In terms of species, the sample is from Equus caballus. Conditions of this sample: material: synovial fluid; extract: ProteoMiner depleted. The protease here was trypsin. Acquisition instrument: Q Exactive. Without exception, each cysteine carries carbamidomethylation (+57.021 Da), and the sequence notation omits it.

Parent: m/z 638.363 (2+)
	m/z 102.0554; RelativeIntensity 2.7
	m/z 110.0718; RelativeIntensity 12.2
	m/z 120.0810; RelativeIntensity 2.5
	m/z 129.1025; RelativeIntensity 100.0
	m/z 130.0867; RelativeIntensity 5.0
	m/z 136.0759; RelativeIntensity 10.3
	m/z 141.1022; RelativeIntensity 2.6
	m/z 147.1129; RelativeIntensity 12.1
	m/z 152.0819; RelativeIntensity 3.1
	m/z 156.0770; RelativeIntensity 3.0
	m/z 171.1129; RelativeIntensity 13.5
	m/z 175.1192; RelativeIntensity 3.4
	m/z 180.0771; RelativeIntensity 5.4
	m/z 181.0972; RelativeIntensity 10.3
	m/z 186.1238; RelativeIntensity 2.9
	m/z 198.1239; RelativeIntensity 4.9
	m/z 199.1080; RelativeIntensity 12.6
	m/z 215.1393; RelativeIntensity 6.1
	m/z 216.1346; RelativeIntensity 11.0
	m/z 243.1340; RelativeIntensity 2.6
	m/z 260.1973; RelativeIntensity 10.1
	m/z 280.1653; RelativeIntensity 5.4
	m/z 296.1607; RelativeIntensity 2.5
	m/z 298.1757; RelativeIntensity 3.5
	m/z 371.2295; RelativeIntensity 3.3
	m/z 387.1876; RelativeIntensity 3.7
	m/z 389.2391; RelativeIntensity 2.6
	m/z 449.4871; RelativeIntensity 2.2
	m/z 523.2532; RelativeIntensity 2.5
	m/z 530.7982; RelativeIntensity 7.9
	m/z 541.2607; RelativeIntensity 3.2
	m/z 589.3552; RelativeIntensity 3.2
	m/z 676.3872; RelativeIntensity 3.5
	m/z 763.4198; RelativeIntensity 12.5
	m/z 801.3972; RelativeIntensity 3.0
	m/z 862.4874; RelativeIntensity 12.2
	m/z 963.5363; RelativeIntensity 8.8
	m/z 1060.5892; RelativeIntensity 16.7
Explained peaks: y1 +K = 147.1129 | y2 +L = 260.1973 | y3 +E = 389.2391 | y5 +SI = 589.3552 | y6 +S = 676.3872 | y7 +S = 763.4198 | y8 +V = 862.4874 | y9 +T = 963.5363 | y10 +P = 1060.5892 | y10^2+ = 530.7982 | b2 +SK = 216.1346 | y1-H2O = 129.1025 | y1-NH3 = 130.0867 | y3-H2O = 371.2295 | b2-H2O = 198.1239 | b2-NH3 = 199.1080 | b3-NH3 = 296.1607 | internal PTV-H2O = 280.1653 | internal PTV = 298.1757 | imm(E) = 102.0554
First choice: SKPTVSSSIELK
Estimated probability: 99%
Lower-ranked matches: none in contention
PTMs: none
Formula: C55H98N14O20
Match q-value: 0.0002
Measured neutral mass: 1274.711 Da